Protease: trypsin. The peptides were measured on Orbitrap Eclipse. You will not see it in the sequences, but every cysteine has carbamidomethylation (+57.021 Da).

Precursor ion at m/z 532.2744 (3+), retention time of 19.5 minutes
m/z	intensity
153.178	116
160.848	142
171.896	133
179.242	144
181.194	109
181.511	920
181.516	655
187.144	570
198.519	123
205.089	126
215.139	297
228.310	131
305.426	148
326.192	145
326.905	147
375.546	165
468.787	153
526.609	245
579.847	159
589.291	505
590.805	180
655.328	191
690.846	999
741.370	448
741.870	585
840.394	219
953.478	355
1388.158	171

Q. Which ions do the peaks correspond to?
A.
187.14: a2
215.14: b2
589.29: y4
590.81: y9++
655.33: y10++
690.85: y11++
741.37: y12++
741.87: y12++ iso1
840.39: y6
953.48: y7

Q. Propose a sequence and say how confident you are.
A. LTAEQVLNHPWMR
Confidence: almost certain

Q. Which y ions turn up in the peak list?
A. y4, y6, y7, y9, y10, y11 and y12.